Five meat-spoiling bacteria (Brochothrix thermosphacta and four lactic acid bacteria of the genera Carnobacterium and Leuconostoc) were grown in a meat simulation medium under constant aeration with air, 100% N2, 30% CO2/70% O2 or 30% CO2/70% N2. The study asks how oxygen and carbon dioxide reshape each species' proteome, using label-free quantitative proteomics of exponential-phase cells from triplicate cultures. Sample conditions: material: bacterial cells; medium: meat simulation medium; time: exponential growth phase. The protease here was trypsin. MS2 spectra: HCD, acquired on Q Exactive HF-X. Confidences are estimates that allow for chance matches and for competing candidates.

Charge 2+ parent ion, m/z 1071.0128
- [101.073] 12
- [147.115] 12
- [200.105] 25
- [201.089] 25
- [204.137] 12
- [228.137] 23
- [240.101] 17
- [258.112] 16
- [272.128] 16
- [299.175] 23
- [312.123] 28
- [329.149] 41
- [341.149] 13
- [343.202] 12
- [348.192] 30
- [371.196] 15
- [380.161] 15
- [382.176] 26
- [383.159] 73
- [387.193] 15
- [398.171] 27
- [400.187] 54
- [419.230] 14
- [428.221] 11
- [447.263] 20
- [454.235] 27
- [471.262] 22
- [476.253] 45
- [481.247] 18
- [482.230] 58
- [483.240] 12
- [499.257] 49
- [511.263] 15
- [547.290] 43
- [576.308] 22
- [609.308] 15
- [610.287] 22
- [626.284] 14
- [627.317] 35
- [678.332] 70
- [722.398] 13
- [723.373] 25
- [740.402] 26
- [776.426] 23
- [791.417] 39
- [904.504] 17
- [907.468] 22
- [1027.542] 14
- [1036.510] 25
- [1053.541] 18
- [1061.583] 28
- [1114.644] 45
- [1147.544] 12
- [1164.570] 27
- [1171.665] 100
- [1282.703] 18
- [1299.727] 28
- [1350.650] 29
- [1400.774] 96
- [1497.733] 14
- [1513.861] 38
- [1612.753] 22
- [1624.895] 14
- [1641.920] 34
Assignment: EQTGIDFWQEMSIETAQK
Estimated confidence: 99%
Molecular formula: C93H141N23O33S; Theoretical neutral mass: 2139.9783 Da; Error: +15.3 ppm; Bonds covered: 11 of 17; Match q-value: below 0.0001; From protein: Lysine--tRNA ligase (lysS, A0AB35G1K0); Taxon: Leuconostoc gelidum; Measured neutral mass: 2140.011 Da; Order taken from the database: E1-Q2, T3-I5, S12-I13, T15-Q17
Marked peaks:
- [101.073] 12 immonium Q
- [147.115] 12 y1+
- [200.105] 25 ?
- [201.089] 25 ?
- [204.137] 12 ?
- [228.137] 23 ?
- [240.101] 17 b2-H2O+
- [258.112] 16 b2+
- [272.128] 16 ?
- [299.175] 23 ?
- [312.123] 28 ?
- [329.149] 41 ?
- [341.149] 13 b3-H2O+
- [343.202] 12 ?
- [348.192] 30 ?
- [371.196] 15 ?
- [380.161] 15 ?
- [382.176] 26 ?
- [383.159] 73 ?
- [387.193] 15 ?
- [398.171] 27 b4-H2O+
- [400.187] 54 ?
- [419.230] 14 ?
- [428.221] 11 ?
- [447.263] 20 y4+
- [454.235] 27 ?
- [471.262] 22 ?
- [476.253] 45 ?
- [481.247] 18 ?
- [482.230] 58 ?
- [483.240] 12 ?
- [499.257] 49 ?
- [511.263] 15 b5-H2O+
- [547.290] 43 ?
- [576.308] 22 y5+
- [609.308] 15 ?
- [610.287] 22 ?
- [626.284] 14 b6-H2O+
- [627.317] 35 ?
- [678.332] 70 ?
- [722.398] 13 ?
- [723.373] 25 ?
- [740.402] 26 ?
- [776.426] 23 y7+
- [791.417] 39 ?
- [904.504] 17 ?
- [907.468] 22 y8+
- [1027.542] 14 ?
- [1036.510] 25 y9+
- [1053.541] 18 ?
- [1061.583] 28 ?
- [1114.644] 45 ?
- [1147.544] 12 y10-NH3+
- [1164.570] 27 y10+
- [1171.665] 100 ?
- [1282.703] 18 ?
- [1299.727] 28 ?
- [1350.650] 29 y11+
- [1400.774] 96 ?
- [1497.733] 14 y12+
- [1513.861] 38 ?
- [1612.753] 22 y13+
- [1624.895] 14 ?
- [1641.920] 34 ?
Likely interfering peptide: QAEAVQITQGPLLIMAGAGSGK, 2+, precursor 1070.59. Ions: 200.105: b2+, 204.137: y2+, 329.149: b3+, 348.192: y4+, 400.187: b4+, 419.230: y5+, 476.253: y6+, 499.257: b5+, 547.290: y7+, 627.317: b6+, 678.332: y8+, 740.402: b7+, 791.417: y9+, 904.504: y10+, 1114.644: y12+, 1171.665: y13+, 1299.727: y14+, 1400.774: y15+, 1513.861: y16+, 1641.920: y17+